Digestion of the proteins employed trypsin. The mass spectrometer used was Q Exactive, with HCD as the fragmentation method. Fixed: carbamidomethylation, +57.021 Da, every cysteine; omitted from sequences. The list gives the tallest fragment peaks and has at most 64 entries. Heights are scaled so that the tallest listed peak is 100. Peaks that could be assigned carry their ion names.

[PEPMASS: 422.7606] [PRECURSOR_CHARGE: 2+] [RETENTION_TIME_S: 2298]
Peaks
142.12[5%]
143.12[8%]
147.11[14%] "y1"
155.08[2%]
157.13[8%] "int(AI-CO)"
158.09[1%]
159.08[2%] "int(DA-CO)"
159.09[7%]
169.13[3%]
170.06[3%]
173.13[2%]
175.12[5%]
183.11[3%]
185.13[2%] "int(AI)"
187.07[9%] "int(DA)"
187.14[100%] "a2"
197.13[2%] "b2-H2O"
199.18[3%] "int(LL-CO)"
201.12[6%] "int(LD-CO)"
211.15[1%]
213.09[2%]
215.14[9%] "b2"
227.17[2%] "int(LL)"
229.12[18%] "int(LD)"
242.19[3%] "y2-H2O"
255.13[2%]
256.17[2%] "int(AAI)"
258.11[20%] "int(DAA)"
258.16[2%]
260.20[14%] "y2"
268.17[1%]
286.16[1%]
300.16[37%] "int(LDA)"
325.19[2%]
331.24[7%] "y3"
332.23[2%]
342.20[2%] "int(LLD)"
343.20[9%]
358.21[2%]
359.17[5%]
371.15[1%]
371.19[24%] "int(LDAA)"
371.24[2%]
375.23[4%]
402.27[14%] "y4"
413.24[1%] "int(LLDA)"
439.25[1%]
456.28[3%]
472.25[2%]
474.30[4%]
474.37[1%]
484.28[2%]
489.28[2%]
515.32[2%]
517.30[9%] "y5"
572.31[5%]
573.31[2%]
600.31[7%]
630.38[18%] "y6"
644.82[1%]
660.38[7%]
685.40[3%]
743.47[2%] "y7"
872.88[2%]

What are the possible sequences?
#1 TLLDAAIK [0.99]